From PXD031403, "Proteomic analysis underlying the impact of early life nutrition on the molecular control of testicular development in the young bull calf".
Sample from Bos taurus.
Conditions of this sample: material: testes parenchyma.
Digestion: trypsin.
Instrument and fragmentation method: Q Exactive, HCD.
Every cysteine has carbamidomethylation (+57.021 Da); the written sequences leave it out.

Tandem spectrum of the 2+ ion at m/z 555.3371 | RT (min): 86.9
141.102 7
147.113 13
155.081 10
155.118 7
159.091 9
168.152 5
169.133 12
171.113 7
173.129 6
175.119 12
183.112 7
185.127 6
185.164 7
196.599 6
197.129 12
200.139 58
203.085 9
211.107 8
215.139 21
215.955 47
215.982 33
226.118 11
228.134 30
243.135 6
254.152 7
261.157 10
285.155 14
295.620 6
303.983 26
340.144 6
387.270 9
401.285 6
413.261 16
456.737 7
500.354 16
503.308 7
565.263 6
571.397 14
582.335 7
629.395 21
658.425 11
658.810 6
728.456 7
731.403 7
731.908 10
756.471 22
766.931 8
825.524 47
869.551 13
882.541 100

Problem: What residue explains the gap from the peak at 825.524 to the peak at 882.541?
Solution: The peaks are 57.017 apart, matching glycine (G) with residue mass 57.021.

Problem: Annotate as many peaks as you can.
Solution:
mz,ion
175.119,y1 +R
387.270,y3 +VL
500.354,y4 +L
629.395,y5 +E
728.456,y6 +V
825.524,y7 +P
413.261,y7++
882.541,y8 +G
228.134,b2 +NL
285.155,b3 +G
211.107,b2-NH3
200.139,a2
155.081,internal GP
169.133,internal PV-CO
171.113,internal LG
197.129,internal PV
215.139,internal EL-CO
243.135,internal EL

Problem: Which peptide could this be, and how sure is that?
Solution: NLGPVELVLR
How sure: 99%

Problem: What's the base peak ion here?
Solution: The ion at m/z 882.541 is y8, corresponding to the last 8 residues (GPVELVLR), charge 1+.

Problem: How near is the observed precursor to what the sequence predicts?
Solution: The error is -0.7 ppm relative to the theoretical m/z of 555.3375.